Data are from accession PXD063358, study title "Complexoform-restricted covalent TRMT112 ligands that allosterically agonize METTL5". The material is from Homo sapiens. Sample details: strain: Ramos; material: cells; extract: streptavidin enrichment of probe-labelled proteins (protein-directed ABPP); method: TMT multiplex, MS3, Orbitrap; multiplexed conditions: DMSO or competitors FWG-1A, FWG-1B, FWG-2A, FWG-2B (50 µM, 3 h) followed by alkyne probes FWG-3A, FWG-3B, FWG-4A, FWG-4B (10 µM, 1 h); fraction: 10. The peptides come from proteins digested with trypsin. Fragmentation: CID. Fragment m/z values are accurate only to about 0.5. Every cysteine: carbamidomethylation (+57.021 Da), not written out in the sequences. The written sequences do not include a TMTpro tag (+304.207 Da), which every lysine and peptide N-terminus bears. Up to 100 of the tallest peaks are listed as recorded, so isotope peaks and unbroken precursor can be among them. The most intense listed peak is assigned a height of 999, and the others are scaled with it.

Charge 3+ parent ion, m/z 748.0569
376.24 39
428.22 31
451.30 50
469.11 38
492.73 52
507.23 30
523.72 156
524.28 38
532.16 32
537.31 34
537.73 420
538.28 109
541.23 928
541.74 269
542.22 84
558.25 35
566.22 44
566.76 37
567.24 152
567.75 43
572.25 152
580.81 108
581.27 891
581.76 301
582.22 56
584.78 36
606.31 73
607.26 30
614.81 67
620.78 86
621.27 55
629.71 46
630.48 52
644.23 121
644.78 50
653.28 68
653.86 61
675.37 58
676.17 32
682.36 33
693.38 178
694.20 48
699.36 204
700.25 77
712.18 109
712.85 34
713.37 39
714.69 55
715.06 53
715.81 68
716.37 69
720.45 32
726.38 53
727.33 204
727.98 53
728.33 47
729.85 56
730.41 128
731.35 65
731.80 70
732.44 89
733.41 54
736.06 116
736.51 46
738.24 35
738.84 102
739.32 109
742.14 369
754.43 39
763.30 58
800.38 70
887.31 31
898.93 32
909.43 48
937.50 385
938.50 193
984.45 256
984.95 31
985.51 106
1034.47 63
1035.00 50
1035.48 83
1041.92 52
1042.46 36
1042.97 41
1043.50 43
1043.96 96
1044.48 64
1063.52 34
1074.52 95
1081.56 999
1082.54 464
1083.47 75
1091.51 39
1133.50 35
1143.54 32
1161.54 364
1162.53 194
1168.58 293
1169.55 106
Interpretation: AMVSPFHSPPSTPSSPGVR - 99%
Mods: only the fixed ones; Chemical formula: C93[13C]7H157N25[15N]2O29S; Intensity explained: 61%; Bonds covered: 14 of 18; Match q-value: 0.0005; From protein: CapZ-interacting protein (RCSD1, Q6JBY9); Protein's organism: Homo sapiens
Marked peaks: 376.24 b1, 428.22 y4, 492.73 y10++, 507.23 b2, 537.73 b7++, 541.23 y11++, 581.27 b8++, 584.78 y12++, 606.31 b3, 607.26 b3 isotope, 620.78 b9-H2O++, 653.28 y13++, 675.37 b4-H2O, 682.36 y7-NH3, 693.38 b4, 694.20 b4 isotope, 699.36 y7, 700.25 y7 isotope, 727.33 y14++, 742.14 precursor-H2O+++, 800.38 y8, 937.50 b6, 938.50 b6 isotope, 984.45 y10, 984.95 b17++, 1034.47 b18++, 1074.52 b7, 1081.56 y11, 1082.54 y11 isotope, 1143.54 b8-H2O, 1161.54 b8, 1162.53 b8 isotope, 1168.58 y12, 1169.55 y12 isotope